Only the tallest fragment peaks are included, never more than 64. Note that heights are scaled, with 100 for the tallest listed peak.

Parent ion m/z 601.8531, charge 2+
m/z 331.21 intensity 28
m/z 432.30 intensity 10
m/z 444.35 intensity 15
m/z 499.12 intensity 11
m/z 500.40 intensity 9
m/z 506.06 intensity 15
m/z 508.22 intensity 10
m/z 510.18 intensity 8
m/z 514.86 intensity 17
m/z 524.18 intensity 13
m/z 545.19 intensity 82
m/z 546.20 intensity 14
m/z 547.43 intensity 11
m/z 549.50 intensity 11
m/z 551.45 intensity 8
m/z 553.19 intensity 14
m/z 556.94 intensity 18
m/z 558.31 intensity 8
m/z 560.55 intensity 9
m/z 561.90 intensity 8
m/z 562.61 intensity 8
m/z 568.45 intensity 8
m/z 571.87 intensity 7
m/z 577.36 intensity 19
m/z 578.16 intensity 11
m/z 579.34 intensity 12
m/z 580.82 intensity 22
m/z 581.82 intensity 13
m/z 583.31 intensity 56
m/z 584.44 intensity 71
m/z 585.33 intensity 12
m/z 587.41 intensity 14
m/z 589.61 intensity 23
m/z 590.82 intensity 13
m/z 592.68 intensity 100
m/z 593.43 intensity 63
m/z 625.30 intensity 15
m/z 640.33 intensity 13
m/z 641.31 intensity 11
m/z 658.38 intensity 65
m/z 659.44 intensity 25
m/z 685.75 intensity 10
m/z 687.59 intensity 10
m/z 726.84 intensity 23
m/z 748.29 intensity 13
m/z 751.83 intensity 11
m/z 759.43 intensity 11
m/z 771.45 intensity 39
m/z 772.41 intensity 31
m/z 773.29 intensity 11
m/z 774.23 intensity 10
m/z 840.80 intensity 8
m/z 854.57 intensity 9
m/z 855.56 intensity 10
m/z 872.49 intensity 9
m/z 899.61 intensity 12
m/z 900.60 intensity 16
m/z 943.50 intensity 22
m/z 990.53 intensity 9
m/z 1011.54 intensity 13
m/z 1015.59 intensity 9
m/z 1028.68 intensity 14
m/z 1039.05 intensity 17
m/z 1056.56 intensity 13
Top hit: SSEQLLTIALK
How sure: very high
Precursor mass error: -0.1 ppm
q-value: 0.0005
Residues the ladder does not order: L6-T7
Peaks accounted for:
592.68 parent-18(2+)
545.19 b5 or y5
658.38 y6
771.45 y7
331.21 y3
659.44 y6 iso1
943.50 b9
514.86 y9(2+)
444.35 y4
1028.68 y9
1011.54 y9-17
640.33 b6-18
1056.56 b10
899.61 y8
759.43 b7
872.49 b8
558.31 y10(2+)

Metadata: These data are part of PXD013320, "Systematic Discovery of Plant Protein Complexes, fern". The sample was taken from Ceratopteris richardii. The sample: run type: fraction series; material: frond extract; extract: native extract, size exclusion chromatography. Proteins were digested with trypsin. Instrument for these spectra: Orbitrap Fusion. Fragment m/z values are accurate only to about 0.5.